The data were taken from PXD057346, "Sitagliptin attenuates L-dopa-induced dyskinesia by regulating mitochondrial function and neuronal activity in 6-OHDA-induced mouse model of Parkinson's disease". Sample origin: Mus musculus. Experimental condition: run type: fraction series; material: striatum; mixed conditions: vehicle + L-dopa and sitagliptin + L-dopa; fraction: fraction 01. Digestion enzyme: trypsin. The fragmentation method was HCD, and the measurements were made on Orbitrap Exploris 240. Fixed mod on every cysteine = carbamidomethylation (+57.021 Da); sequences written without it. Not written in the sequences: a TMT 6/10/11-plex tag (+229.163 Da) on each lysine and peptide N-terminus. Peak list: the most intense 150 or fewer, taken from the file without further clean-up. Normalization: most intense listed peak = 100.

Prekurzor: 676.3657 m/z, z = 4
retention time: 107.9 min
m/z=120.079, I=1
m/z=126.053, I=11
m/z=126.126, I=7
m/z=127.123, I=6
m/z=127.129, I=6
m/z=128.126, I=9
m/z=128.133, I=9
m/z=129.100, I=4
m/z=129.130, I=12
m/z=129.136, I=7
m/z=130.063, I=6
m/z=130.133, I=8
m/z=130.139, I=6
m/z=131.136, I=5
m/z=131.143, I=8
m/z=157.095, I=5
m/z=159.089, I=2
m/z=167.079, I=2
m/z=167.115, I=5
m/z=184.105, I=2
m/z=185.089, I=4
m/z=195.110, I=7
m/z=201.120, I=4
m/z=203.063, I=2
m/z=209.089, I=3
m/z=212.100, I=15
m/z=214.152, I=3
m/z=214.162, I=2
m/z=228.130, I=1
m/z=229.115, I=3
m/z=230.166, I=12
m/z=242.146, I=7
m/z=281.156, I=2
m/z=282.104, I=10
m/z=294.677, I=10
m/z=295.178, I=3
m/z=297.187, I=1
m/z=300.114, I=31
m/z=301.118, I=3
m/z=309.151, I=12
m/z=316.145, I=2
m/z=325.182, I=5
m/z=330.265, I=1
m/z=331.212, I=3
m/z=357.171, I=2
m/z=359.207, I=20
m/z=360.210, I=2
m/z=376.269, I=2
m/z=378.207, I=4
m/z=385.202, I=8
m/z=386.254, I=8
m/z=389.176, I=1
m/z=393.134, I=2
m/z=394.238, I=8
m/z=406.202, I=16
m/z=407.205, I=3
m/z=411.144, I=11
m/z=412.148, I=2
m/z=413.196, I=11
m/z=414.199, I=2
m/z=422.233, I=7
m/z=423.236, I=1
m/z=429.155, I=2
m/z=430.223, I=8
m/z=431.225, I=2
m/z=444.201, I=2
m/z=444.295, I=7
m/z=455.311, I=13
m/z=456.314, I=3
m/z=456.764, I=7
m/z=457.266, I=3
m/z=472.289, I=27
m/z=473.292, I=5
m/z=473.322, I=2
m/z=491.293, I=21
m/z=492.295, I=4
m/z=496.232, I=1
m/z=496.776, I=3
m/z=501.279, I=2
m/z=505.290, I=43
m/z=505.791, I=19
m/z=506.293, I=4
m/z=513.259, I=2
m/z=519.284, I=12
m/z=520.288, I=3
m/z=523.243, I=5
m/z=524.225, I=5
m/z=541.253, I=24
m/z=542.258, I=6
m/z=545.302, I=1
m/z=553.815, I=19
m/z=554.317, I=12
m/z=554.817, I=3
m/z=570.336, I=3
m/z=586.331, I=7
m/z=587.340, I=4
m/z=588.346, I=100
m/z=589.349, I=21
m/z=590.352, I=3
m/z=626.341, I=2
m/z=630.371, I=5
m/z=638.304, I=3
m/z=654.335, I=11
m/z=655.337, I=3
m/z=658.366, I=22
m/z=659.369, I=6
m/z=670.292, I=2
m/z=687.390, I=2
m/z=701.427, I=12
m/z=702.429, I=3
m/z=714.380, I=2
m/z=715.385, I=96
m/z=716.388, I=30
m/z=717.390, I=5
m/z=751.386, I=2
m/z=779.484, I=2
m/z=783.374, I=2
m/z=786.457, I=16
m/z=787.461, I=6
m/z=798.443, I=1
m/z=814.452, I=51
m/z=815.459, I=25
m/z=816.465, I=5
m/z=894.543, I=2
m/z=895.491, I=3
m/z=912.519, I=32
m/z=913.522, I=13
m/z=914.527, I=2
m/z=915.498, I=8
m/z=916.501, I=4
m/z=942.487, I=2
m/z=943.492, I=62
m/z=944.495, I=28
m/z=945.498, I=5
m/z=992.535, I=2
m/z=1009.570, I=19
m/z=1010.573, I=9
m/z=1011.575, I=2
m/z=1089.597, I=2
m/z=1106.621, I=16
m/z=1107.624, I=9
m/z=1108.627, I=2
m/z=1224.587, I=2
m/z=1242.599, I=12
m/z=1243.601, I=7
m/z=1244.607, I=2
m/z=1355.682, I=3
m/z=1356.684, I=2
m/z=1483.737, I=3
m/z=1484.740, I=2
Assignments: 491.293 y2 +KD, 588.346 y3 +P, 294.677 y3(2+), 701.427 y4 +L, 912.519 y6 +PN, 456.764 y6(2+), 1009.570 y7 +P, 505.290 y7(2+), 1106.621 y8 +P, 553.815 y8(2+), 359.207 b1 +E, 472.289 b2 +I, 658.366 b3 +W, 715.385 b4 +G, 814.452 b5 +V, 943.492 b6 +E, 1242.599 b9 +PSD, 1355.682 b10 +L, 1483.737 b11 +Q, 570.336 y3-H2O, 798.443 y5-NH3, 895.491 y6-NH3, 496.776 y7-NH3(2+), 1089.597 y8-NH3, 545.302 y8-NH3(2+), 1224.587 b9-H2O, 331.212 a1, 444.295 a2, 630.371 a3, 687.390 a4, 786.457 a5, 915.498 a6, 129.100 int GV-CO, 157.095 int GV, 167.079 int PS-H2O, 167.115 int PP-CO, 184.105 int PN-CO, 185.089 int PS, 195.110 int PP, 201.120 int VE-CO, 203.063 int SD, 212.100 int PN, 214.152 int LQ-CO, 228.130 int NL, 229.115 int VE, 242.146 int LQ, 282.104 int PSD-H2O, 300.114 int PSD, 309.151 int PPN, 316.145 int SDL, 325.182 int PNL, 357.171 int DLQ, 406.202 int PPPN, 413.196 int VEPS, 422.233 int PPNL, 429.155 int EPSD, 444.201 int SDLQ, 455.311 int PK, 519.284 int PPPNL, 541.253 int PSDLQ, 654.335 int PSDLQI, 779.484 int PNLPK, 159.089 Imm-W, 230.166 intact tag, 126.126 reporter ion, 127.123 reporter ion, 127.129 reporter ion, 128.126 reporter ion, 128.133 reporter ion, 129.130 reporter ion, 129.136 reporter ion, 130.133 reporter ion, 130.139 reporter ion, 131.136 reporter ion, 131.143 reporter ion, 295.178 y3(2+) iso1, 301.118 int PSD iso1, 360.210 b1 iso1, 407.205 int PPPN iso1, 414.199 int VEPS iso1, 423.236 int PPNL iso1, 456.314 int PK iso1, 457.266 y6(2+) iso1, 473.292 b2 iso1, 492.295 y2 iso1, 505.791 y7(2+) iso1, 506.293 y7(2+) iso2, 520.288 int PPPNL iso1, 542.258 int PSDLQ iso1, 554.317 y8(2+) iso1, 554.817 y8(2+) iso2, 589.349 y3 iso1, 590.352 y3 iso2, 655.337 int PSDLQI iso1, 659.369 b3 iso1, 702.429 y4 iso1, 716.388 b4 iso1, 717.390 b4 iso2, 787.461 a5 iso1, 815.459 b5 iso1, 816.465 b5 iso2, 913.522 y6 iso1, 914.527 y6 iso2, 916.501 a6 iso1, 944.495 b6 iso1, 945.498 b6 iso2, 1010.573 y7 iso1, 1011.575 y7 iso2, 1107.624 y8 iso1, 1108.627 y8 iso2, 1243.601 b9 iso1, 1244.607 b9 iso2, 1356.684 b10 iso1, 1484.740 b11 iso1
Peptide matches:
  EIWGVEPSDLQIPPPNLPKD 0.99
Mass error: -14.6 ppm
Protein match: Glycogen phosphorylase, brain form (Pygb, Q8CI94)
Residues: 824-843
Protein's organism: Mus musculus